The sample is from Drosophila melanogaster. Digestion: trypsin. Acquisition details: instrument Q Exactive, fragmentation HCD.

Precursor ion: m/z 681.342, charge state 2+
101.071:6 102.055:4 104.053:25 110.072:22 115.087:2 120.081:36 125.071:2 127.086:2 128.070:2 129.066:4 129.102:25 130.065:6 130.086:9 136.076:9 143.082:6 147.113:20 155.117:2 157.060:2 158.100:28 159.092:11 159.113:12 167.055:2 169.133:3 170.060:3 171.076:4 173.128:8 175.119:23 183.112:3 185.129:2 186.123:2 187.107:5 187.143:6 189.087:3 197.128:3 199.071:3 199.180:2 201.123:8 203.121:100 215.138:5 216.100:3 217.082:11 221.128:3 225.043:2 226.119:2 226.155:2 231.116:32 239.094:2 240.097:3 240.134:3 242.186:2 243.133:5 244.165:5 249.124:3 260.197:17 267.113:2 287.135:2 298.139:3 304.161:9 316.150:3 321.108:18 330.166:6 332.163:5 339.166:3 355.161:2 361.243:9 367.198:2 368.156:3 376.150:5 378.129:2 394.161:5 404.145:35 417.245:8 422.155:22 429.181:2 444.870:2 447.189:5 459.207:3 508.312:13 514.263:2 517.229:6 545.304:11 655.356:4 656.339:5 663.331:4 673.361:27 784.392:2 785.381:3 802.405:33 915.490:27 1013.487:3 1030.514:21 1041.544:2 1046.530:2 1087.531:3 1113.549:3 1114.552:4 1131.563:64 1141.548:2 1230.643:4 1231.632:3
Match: MVTDLEQQIER (confidence 99%)
Chemical formula: C56H96N16O21S; Calculated monoisotopic mass: 1360.6657 Da; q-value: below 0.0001; Stretches of unproven order: M1-V2
Ions assigned: {"101.071": "Q immonium", "102.055": "E immonium", "104.053": "M immonium", "173.128": "internal VT-CO", "175.119": "y1", "183.112": "internal VT-H2O", "189.087": "internal TD-CO", "199.071": "internal TD-H2O", "201.123": "internal VT", "203.121": "a2", "215.138": "internal LE-CO", "217.082": "internal TD", "231.116": "b2", "243.133": "internal LE", "287.135": "y2-NH3", "298.139": "internal VTD-H2O", "304.161": "y2", "316.150": "internal VTD", "330.166": "internal TDL", "332.163": "b3", "417.245": "y3", "429.181": "b4-H2O", "447.189": "b4", "459.207": "internal TDLE", "545.304": "y4", "655.356": "y5-H2O", "656.339": "y5-NH3", "673.361": "y5", "784.392": "y6-H2O", "785.381": "y6-NH3", "802.405": "y6", "915.490": "y7", "1013.487": "y8-NH3", "1030.514": "y8", "1113.549": "y9-H2O", "1114.552": "y9-H2O iso1", "1131.563": "y9"}